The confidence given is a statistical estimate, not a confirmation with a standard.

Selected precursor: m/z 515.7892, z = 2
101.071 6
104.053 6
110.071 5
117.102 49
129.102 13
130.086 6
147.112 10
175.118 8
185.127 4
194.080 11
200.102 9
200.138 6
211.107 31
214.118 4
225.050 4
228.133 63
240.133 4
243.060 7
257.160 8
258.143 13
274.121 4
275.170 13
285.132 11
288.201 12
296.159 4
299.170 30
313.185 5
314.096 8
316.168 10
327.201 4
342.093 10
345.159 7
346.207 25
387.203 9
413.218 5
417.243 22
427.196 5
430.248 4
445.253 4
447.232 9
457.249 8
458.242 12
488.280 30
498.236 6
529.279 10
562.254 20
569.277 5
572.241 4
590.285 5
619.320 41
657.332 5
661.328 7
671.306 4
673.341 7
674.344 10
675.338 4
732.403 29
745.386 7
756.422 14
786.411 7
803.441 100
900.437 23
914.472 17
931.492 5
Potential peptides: {"VQALMAAAQK": "99%"}
Modified residues: none | Elemental formula: C44H79N13O13S | Monoisotopic mass: 1029.5641 Da | Share of listed intensity explained: 63% | Bond coverage: 9 of 9 | Organism: Vibrio cholerae | Measured neutral mass: 1029.564 Da | Residues the ladder does not order: none
Peak assignments: 101.071 Imm-Q, 104.053 Imm-M, 129.102 y1-H2O, 130.086 y1-NH3, 147.112 y1, 185.127 int AL, 200.102 int QA, 200.138 a2, 211.107 b2-NH3, 214.118 int AAA, 228.133 b2, 257.160 y2-H2O, 258.143 y2-NH3, 274.121 int MAA, 275.170 y2, 299.170 b3, 313.185 int QAL, 316.168 int ALM, 345.159 int MAAA, 346.207 y3, 387.203 int ALMA, 417.243 y4, 488.280 y5, 619.320 y6, 732.403 y7, 786.411 y8-NH3, 803.441 y8, 914.472 y9-NH3, 931.492 y9

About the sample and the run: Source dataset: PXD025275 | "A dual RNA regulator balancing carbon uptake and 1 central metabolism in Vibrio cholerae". Source species: Vibrio cholerae O1 biovar El Tor str. N16961. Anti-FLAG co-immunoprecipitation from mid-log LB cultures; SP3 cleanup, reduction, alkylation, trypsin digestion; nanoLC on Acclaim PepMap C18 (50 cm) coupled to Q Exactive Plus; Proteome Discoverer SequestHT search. Proteins were cut into peptides with trypsin. Acquisition details: instrument Q Exactive Plus, fragmentation HCD.